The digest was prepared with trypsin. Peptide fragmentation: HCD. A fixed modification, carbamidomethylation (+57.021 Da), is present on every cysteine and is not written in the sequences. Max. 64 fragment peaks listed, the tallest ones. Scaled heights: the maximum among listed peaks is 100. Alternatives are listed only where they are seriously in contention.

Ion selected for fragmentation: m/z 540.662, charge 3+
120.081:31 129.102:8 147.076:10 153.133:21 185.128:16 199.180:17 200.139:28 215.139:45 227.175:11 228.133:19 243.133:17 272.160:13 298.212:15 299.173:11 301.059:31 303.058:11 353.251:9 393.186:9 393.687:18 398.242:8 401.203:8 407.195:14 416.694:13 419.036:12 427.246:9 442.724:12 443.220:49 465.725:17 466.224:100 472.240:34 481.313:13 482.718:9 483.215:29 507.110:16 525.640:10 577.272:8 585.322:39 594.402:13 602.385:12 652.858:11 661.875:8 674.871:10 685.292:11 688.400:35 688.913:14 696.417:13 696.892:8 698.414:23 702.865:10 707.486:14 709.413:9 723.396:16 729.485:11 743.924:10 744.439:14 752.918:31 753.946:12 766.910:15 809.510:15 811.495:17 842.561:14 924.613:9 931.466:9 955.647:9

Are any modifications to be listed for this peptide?
Reportable modification: yes; a heavy SILAC label on R16.

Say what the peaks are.
185.128	y_1 +R(+10.01)
272.160	y_2 +S
401.203	y_3 +E
472.240	y_4 +A
585.322	y_5 +L
698.414	y_6 +L
811.495	y_7 +L
228.133	b_2 +NL
299.173	b_3 +A
696.417	b_8
200.139	a_2
298.212	LAL internal

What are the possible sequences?
1. NLALGGGLLLLLAESR(+10.01) [99%]

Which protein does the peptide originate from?
Surfeit locus protein 4 (SURF4, O15260), residues 120 to 135.

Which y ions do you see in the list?
y1, y2, y3, y4, y5, y6 and y7.

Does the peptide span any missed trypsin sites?
Missed sites: 0.

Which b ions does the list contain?
b2, b3 and b8.